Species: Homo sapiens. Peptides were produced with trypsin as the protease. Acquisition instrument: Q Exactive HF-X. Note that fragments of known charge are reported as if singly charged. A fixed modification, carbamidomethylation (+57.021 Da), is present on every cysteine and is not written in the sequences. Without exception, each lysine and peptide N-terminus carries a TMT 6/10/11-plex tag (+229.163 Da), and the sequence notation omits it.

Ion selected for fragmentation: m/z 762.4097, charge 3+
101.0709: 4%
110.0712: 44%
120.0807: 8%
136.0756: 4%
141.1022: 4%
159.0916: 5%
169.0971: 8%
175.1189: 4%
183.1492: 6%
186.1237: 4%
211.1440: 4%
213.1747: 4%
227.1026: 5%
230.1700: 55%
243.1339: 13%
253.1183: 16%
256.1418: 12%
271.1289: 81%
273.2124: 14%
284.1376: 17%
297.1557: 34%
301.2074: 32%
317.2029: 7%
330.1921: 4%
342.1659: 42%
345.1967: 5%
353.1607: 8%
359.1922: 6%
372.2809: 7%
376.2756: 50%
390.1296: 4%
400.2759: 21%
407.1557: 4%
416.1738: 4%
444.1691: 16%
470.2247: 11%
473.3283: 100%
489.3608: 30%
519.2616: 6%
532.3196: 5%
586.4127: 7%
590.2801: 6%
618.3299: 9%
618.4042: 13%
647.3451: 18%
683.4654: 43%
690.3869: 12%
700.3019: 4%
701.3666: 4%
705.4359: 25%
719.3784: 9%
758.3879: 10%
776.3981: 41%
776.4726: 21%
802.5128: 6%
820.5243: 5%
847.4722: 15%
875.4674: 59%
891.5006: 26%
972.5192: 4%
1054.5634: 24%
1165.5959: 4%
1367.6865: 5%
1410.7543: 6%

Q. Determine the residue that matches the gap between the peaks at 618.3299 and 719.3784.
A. The difference is 101.0485, which corresponds to threonine (T), residue mass 101.0477.

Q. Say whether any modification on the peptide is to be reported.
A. No, nothing to report.

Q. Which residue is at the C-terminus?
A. Lysine (K).

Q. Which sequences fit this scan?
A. DSSVTGVPWCFHPLPK (99%)

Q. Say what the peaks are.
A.
110.07 H immonium
120.08 F immonium
159.09 W immonium
230.17 whole tag
317.20 a(1)
345.20 b(1)
376.28 y(1)
444.17 int. PWC
473.33 y(2)
519.26 b(3)
586.41 y(3)
618.33 b(4)
683.47 y(4)
701.37 b(5)-H2O
719.38 b(5)
758.39 b(6)-H2O
776.40 b(6)
820.52 y(5)
847.47 a(7)
875.47 b(7)
972.52 b(8)
1410.75 y(9)